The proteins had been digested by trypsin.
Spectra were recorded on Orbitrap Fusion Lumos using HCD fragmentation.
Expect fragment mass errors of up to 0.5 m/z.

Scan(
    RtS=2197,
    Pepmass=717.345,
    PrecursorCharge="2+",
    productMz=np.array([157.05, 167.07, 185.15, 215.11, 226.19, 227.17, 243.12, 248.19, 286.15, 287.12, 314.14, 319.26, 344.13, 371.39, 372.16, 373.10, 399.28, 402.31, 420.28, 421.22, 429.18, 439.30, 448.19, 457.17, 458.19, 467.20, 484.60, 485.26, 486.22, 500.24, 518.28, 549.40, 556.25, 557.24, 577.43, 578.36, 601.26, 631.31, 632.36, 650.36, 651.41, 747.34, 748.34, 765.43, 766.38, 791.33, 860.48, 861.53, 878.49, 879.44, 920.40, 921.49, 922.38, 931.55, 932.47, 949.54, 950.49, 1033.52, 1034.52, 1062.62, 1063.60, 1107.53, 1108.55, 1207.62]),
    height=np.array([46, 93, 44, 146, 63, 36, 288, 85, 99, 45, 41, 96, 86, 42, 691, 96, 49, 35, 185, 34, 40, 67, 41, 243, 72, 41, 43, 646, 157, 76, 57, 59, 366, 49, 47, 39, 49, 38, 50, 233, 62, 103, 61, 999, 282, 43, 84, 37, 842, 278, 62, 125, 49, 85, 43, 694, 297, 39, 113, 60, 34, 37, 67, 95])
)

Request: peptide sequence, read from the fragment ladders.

Charge 2+ and m/z 717.345 put the neutral mass of the precursor at 1432.675 Da.

y series, read from the C-terminus, starting from water plus a proton (19.018):
y2 248.19: +229.17 = tentatively D + N, or K/Q + T, order unknown
y3 319.26: +71.07 = A
y4 420.28: +101.02 = T
y5 549.40: +129.12 = E
y6 650.36: +100.96 = T
y7 765.43: +115.07 = D
y8 878.49: +113.06 = L/I
y9 949.54: +71.05 = A
y10 1062.62: +113.08 = L/I
Final y -> MH+: 371.06 = an unread stretch

b series, N-terminal end first, starting from the mass of a proton (1.007):
b2 243.12: +242.11 = tentatively E + L/I, or K/Q + N, order unknown
b3 372.16: +129.04 = E
b4 485.26: +113.10 = L/I
b5 556.25: +70.99 = A

The steps fix (242.11 Da)ELALDTETA(229.17 Da), where a mass stands for residues that they leave open. Each L may be isoleucine.

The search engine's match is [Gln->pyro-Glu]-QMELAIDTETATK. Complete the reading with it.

242.11: [Gln->pyro-Glu]-QM, 242.073 by calculation
229.17: TK, 229.143 by calculation
Peptide mass: 1432.676 Da (calculated).

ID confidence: secure
Fragment matches: y(7) = 765.43, y(8) = 878.49, y(9) = 949.54, b(3) = 372.16, b(4) = 485.26, b(5) = 556.25, y(9) isotope = 950.49, b(2) = 243.12, y(8) isotope = 879.44, a(4) = 457.17, y(6) = 650.36, y(4) = 420.28, b(4) isotope = 486.22, a(2) = 215.11, y(7)-H2O = 747.34, b(3) isotope = 373.10, y(3) = 319.26, a(3) = 344.13, y(2) = 248.19, y(9)-H2O = 931.55, y(8)-H2O = 860.48, b(2)-NH3 = 226.19, y(10) = 1062.62, y(5) = 549.40, y(6)-H2O = 632.36, b(5) isotope = 557.24, b(4)-H2O = 467.20, y(4)-H2O = 402.31, y(10) isotope = 1063.60, y(4) isotope = 421.22